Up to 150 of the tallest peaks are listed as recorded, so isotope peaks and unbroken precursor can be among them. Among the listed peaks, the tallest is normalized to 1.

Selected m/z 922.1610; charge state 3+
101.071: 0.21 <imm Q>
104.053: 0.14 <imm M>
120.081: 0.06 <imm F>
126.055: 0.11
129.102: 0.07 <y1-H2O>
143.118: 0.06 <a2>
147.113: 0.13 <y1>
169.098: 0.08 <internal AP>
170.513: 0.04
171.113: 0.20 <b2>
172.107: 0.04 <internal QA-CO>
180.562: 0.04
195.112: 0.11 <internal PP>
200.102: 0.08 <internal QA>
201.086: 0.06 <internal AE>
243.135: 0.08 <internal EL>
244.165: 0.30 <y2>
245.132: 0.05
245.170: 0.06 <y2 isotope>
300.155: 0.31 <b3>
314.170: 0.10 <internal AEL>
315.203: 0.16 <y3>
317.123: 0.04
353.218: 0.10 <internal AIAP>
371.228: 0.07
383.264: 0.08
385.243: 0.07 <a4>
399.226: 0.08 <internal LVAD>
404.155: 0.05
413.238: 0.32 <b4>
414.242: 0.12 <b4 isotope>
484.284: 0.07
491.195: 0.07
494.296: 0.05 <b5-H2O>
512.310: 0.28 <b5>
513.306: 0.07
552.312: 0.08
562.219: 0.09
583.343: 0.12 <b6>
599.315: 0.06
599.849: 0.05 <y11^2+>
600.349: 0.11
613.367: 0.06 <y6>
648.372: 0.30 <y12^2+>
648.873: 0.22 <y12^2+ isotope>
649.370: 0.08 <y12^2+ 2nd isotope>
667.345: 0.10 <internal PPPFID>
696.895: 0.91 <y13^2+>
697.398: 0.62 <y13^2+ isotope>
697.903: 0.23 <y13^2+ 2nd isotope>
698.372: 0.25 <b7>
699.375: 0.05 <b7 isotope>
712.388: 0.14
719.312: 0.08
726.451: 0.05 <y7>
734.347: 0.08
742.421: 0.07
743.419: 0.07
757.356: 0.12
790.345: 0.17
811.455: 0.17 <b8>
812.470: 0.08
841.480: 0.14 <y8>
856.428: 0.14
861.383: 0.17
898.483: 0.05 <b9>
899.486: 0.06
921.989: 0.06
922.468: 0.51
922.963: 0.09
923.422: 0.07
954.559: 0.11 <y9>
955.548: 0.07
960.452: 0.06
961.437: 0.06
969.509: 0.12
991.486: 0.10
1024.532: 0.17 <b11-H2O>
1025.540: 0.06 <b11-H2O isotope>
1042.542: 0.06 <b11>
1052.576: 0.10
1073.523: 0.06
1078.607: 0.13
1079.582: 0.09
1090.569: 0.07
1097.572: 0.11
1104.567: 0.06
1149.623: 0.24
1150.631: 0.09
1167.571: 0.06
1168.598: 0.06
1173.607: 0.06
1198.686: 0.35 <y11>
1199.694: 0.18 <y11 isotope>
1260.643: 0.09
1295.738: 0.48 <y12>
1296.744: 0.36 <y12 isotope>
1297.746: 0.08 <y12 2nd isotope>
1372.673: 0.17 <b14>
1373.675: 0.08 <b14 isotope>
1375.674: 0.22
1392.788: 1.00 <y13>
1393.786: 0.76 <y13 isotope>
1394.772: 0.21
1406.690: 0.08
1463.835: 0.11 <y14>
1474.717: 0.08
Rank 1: VAELVADISSGMQAPPPFIDLNAIAPK
Conf.: 0.99
Not ruled out: none
Molecular formula: C125H202N30O38S
Theoretical neutral mass: 2763.4517 Da
Precursor error: +3.4 ppm
Bonds covered: 20 of 26
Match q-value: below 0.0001
Order not shown by the fragments: V1-A2, S10-G11, M12-Q13, P17-F18, N22-I24

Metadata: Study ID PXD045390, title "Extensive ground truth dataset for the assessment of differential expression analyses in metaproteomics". Proteins were digested with trypsin. The spectra come from Orbitrap Exploris 480, and fragmentation was by HCD.